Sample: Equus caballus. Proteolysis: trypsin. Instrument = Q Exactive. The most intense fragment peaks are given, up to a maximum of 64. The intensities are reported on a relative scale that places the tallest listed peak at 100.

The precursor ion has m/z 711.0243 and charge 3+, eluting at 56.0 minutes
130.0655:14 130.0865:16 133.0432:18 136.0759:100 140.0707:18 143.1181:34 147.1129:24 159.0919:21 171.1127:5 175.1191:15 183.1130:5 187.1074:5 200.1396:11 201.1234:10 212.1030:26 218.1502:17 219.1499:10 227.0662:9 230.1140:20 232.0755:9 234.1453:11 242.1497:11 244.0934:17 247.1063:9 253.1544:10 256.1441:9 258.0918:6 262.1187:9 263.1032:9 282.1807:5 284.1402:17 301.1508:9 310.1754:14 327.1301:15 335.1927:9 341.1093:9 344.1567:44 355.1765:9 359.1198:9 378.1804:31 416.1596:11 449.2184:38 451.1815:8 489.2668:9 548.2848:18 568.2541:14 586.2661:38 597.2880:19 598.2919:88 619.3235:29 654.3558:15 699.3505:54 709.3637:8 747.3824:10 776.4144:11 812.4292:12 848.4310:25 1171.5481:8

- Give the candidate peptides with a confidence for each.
  [Carbamidomethyl]-IPC[Carbamidomethyl]SALLQDDITQAVAC[Carbamidomethyl]AK
ID confidence: 0.90

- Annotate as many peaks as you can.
  y1-NH3 = 130.0865, C(cam) immonium = 133.0432, a1 = 143.1181, y1 = 147.1129, b1 = 171.1127, y2-H2O = 200.1396, y2-NH3 = 201.1234, y2 = 218.1502, int. AVA = 242.1497, int. TQA = 301.1508, int. QDD = 359.1198, y3 = 378.1804, int. PC[Carbamidomethyl]SA = 416.1596, y4 = 449.2184, y5 = 548.2848, b5-H2O = 568.2541, b5 = 586.2661, y6 = 619.3235, b6 = 699.3505, y7 = 747.3824, b7 = 812.4292, y8 = 848.4310

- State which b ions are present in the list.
  b1, b5, b6 and b7.

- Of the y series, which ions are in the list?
  y1, y2, y3, y4, y5, y6, y7 and y8.

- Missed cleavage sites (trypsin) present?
  Count: 0.